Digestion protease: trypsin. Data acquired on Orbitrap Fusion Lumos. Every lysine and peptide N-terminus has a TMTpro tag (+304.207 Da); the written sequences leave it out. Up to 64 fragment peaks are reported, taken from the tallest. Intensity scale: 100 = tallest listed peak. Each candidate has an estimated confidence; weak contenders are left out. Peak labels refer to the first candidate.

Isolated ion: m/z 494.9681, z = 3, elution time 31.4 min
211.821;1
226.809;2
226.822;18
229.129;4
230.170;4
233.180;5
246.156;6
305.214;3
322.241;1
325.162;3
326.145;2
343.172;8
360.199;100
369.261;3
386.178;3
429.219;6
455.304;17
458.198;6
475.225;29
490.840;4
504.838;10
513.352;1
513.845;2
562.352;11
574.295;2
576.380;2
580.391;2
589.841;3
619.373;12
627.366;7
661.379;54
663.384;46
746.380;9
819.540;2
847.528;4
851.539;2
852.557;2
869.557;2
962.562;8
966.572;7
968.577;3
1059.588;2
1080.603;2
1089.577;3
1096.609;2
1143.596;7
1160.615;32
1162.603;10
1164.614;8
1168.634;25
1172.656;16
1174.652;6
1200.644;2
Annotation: 246.156 y2, 360.199 y3, 475.225 y4, 574.295 y5, 746.380 y7, 369.261 b1²⁺, 455.304 b3²⁺, 504.838 b4²⁺, 562.352 b5²⁺, 619.373 b6²⁺, 229.129 y2-NH3, 343.172 y3-NH3, 458.198 y4-NH3, 305.214 tag ion
Putative peptide: KTAVN(deam)NAR
ID confidence: 0.99
Formula: C51[13C]14H113N15[15N]4O19
Calculated monoisotopic mass: 1481.8811 Da
Matched intensity: 41%
Species: Bdellovibrio bacteriovorus
Order taken from the database: T2-A3, A7-R8